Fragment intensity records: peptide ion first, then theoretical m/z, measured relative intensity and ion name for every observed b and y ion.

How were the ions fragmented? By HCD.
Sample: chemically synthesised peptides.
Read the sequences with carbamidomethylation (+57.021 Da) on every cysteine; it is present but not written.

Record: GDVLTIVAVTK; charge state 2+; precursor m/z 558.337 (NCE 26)
731.466 999 [y(7)]
272.124 560 [b(3)]
844.550 544 [y(8)]
630.419 337 [y(6)]
517.334 212 [y(5)]
418.266 121 [y(4)]
248.160 91 [y(2)]
385.208 85 [b(4)]
486.256 84 [b(5)]
347.229 68 [y(3)]
173.056 45 [b(2)]
943.619 41 [y(9)]
422.779 32 [y(8)(2+)]
147.113 31 [y(1)]
366.237 18 [y(7)(2+)]
599.340 18 [b(6)]
769.445 18 [b(8)]
472.313 17 [y(9)(2+)]

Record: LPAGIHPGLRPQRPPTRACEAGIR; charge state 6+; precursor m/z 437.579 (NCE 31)
678.038 999 [y(18)(3+)]
614.317 434 [y(11)(2+)]
175.119 203 [y(1)]
339.203 139 [b(4)]
536.951 111 [y(14)(3+)]
345.224 97 [y(3)]
416.262 97 [y(4)]
409.880 80 [y(11)(3+)]
565.790 67 [y(10)(2+)]
723.724 63 [y(19)(3+)]
211.144 59 [b(2)]

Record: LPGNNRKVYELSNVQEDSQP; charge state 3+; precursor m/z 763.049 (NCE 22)
1086.538 999 [b(19)(2+)]
116.071 430 [y(1)]
1087.527 359 [y(19)(2+)]
978.992 180 [b(17)(2+)]
856.958 177 [b(15)(2+)]
1022.508 156 [b(18)(2+)]
792.928 136 [b(14)(2+)]
921.479 125 [b(16)(2+)]
743.394 46 [b(13)(2+)]
642.857 35 [b(11)(2+)]
686.373 32 [b(12)(2+)]
244.129 27 [y(2)]

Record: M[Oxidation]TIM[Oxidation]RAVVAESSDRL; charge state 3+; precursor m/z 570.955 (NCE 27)
777.374 999 [y(7)]
577.294 801 [y(5)]
706.337 660 [y(6)]
418.212 650 [b(7)(2+)]
368.678 601 [b(6)(2+)]
876.442 472 [y(8)]
835.416 422 [b(7)]
467.746 360 [b(8)(2+)]
731.888 328 [y(13)(2+)]
490.262 260 [y(4)]
736.348 207 [b(6)]
675.346 197 [y(12)(2+)]
934.485 139 [b(8)]
249.090 139 [b(2)]
503.265 139 [b(9)(2+)]
782.412 105 [y(14)(2+)]
288.203 96 [y(2)]
333.159 84 [b(5)(2+)]
438.725 83 [y(8)(2+)]
403.230 68 [y(3)]
389.190 64 [y(7)(2+)]
567.786 61 [b(10)(2+)]
362.174 60 [b(3)]
601.828 60 [y(11)(2+)]
1005.522 54 [b(9)]
132.102 48 [y(1)]
975.511 29 [y(9)]
353.672 28 [y(6)(2+)]
790.382 28 [b(14)(2+)]
289.151 25 [y(5)(2+)]
509.210 17 [b(4)]
611.302 15 [b(11)(2+)]
1134.565 15 [b(10)]
488.259 13 [y(9)(2+)]
665.311 11 [b(5)]
1046.548 7 [y(10)]
245.635 6 [y(4)(2+)]

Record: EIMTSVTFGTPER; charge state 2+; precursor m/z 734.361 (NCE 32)
807.400 999 [y(7)]
1094.548 643 [y(10)]
993.500 618 [y(9)]
1225.588 535 [y(11)]
243.134 454 [b(2)]
906.468 395 [y(8)]
706.352 386 [y(6)]
559.283 354 [y(5)]
401.214 243 [y(3)]
175.119 107 [y(1)]
502.262 91 [y(4)]
374.174 79 [b(3)]
475.222 38 [b(4)]
661.323 10 [b(6)]

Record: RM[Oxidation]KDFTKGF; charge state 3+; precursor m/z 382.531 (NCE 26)
274.136 999 [b(4)(2+)]
452.250 939 [y(4)]
599.319 811 [y(5)]
166.086 626 [y(1)]
351.203 479 [y(3)]
462.242 467 [b(7)(2+)]
490.753 453 [b(8)(2+)]
432.239 336 [b(3)]
223.108 320 [y(2)]
714.346 295 [y(6)]
347.671 233 [b(5)(2+)]
547.266 215 [b(4)]
300.163 192 [y(5)(2+)]
304.144 149 [b(2)]
421.724 104 [y(7)(2+)]
795.382 93 [b(6)]
216.623 92 [b(3)(2+)]
357.676 48 [y(6)(2+)]
694.334 48 [b(5)]
842.441 29 [y(7)]
495.242 26 [y(8)(2+)]

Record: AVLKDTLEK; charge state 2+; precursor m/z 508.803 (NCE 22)
423.750 999 [y(7)(2+)]
846.493 488 [y(7)]
171.113 351 [b(2)]
733.409 298 [y(6)]
147.113 250 [y(1)]
605.314 207 [y(5)]
870.493 204 [b(8)]
490.287 191 [y(4)]
527.319 162 [b(5)]
473.284 148 [y(8)(2+)]
284.197 99 [b(3)]
276.155 82 [y(2)]
741.451 77 [b(7)]
367.208 31 [y(6)(2+)]
412.292 22 [b(4)]
628.366 22 [b(6)]
389.239 18 [y(3)]
435.750 11 [b(8)(2+)]